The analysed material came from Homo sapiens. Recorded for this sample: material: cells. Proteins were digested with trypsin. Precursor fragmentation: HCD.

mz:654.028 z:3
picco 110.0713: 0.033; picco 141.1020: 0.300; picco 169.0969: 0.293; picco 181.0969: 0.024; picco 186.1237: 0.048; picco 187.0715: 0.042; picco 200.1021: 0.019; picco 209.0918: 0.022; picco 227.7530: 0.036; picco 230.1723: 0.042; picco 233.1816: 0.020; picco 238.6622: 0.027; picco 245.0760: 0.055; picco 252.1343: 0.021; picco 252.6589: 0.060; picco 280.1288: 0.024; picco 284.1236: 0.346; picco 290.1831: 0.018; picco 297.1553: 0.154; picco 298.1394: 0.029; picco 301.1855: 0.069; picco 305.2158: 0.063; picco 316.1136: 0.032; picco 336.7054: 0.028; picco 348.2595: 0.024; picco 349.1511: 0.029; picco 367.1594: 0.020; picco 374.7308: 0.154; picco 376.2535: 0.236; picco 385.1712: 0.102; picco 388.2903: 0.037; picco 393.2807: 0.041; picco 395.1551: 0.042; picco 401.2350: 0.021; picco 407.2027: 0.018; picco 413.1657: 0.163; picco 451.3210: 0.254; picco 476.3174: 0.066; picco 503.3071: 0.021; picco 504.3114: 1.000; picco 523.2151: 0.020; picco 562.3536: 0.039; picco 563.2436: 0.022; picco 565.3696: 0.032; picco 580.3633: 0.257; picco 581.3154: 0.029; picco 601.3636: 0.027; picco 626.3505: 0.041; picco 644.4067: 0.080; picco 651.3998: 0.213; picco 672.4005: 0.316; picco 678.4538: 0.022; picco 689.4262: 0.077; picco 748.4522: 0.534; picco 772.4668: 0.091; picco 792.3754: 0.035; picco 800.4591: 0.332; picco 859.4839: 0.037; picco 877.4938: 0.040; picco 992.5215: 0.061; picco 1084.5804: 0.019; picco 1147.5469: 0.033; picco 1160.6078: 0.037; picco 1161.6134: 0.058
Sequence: (+304.21)-AQPAQPADEPAEK(+304.21)
Certainty: high, 99%
Chemical formula: C73[13C]14H140N18[15N]4O28
Calculated monoisotopic mass: 1959.0559 Da
Intensity explained: 82%
Bonds covered: 11 of 12
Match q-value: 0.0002
Source protein: Proteasome subunit alpha type-1 (PSMA1, P25786)
Organism: Homo sapiens
Observed mass: 1959.062 Da
Order not shown by the fragments: P6-A7
Identified fragments:
451.3210	y1+
580.3633	y2+
651.3998	y3+
748.4522	y4+
374.7308	y4++
877.4938	y5+
992.5215	y6+
1160.6078	y8+
376.2535	b1+
504.3114	b2+
601.3636	b3+
672.4005	b4+
800.4591	b5+
562.3536	y2-H2O+
859.4839	y5-H2O+
348.2595	a1+
476.3174	a2+
644.4067	a4+
772.4668	a5+
141.1020	internal PA-CO
169.0969	internal PA
187.0715	internal AD
200.1021	internal AQ
245.0760	internal DE
280.1288	internal EPA-H2O
284.1236	internal PAD
297.1553	internal QPA
298.1394	internal EPA
316.1136	internal ADE
413.1657	internal PADE
305.2158	tag ion